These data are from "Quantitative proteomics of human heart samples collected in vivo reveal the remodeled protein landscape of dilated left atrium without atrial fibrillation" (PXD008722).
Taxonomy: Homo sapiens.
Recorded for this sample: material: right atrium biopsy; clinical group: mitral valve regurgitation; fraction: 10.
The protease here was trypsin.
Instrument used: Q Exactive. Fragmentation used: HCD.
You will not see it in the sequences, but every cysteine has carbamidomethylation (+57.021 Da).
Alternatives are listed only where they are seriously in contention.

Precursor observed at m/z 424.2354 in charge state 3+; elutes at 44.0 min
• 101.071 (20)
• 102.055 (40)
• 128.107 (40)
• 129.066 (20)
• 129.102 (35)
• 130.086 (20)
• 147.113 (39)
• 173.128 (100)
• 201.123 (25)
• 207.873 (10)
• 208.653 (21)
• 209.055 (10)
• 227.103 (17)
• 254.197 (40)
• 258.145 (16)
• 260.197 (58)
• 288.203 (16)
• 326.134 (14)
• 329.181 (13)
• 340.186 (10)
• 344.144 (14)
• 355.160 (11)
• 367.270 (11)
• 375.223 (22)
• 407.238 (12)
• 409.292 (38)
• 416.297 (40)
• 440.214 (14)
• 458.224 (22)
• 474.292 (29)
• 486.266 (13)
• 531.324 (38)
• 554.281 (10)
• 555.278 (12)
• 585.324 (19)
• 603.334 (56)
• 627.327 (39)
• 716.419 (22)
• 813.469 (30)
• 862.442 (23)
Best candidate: SLGAEPLEVDLK [0.99]
Intensity explained: 68%; Backbone bonds with an ion: 10 of 11; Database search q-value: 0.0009; Source protein: NAD(P) transhydrogenase, mitochondrial (NNT, Q13423); Neutral mass: 1269.684 Da; Order not fixed by the main ion series: S1-L2
Fragment matches: 147.113 [y1] | 260.197 [y2] | 375.223 [y3] | 474.292 [y4] | 603.334 [y5] | 716.419 [y6] | 813.469 [y7] | 407.238 [y7 2+] | 201.123 [b2] | 258.145 [b3] | 329.181 [b4] | 458.224 [b5] | 555.278 [b6] | 129.102 [y1-H2O] | 130.086 [y1-NH3] | 585.324 [y5-H2O] | 440.214 [b5-H2O] | 173.128 [a2] | 101.071 [internal GA-CO] | 129.066 [internal GA] | 227.103 [internal EP] | 326.134 [internal EVD-H2O] | 340.186 [internal EPL] | 344.144 [internal EVD] | 355.160 [internal GAEP] | 554.281 [internal PLEVD] | 102.055 [immonium E]